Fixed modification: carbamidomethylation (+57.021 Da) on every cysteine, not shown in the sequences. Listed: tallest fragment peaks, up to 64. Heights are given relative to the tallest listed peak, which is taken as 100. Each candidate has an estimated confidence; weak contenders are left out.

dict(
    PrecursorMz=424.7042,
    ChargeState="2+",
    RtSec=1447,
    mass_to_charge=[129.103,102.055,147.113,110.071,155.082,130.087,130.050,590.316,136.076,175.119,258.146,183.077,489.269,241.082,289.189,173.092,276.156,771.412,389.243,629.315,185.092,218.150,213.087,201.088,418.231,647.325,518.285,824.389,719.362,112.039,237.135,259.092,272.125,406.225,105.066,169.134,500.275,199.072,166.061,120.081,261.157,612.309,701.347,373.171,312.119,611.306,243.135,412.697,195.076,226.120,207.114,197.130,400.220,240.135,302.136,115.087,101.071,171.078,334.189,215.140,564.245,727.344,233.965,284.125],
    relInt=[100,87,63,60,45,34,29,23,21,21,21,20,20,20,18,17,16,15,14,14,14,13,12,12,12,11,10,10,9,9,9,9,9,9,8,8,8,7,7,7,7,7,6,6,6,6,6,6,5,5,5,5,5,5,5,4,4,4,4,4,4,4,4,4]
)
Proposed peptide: [Acetyl]-SETAEAAK 0.99
Mods: acetylation on the N-terminus | Monoisotopic mass: 847.3923 Da | Bond coverage: 7 of 7 | Neutral mass: 847.394 Da | Stretches of unproven order: none
Fragment assignments:
102.055	a1
129.103	y1-H2O
130.050	b1
130.087	y1-NH3
147.113	y1
218.150	y2
241.082	b2-H2O
259.092	b2
272.125	int AEA
284.125	int ETA-H2O
289.189	y3
302.136	int ETA
373.171	int TAEA
400.220	y4-H2O
418.231	y4
489.269	y5
590.316	y6
701.347	y7-H2O
719.362	y7

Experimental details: Species sampled: Bombyx mori. The sample: material: whole animal; time: pupa, day 3 post-pupation; stage: pupa. The protease here was trypsin. The measurements used Orbitrap Exploris 480 as the mass spectrometer and HCD for fragmentation.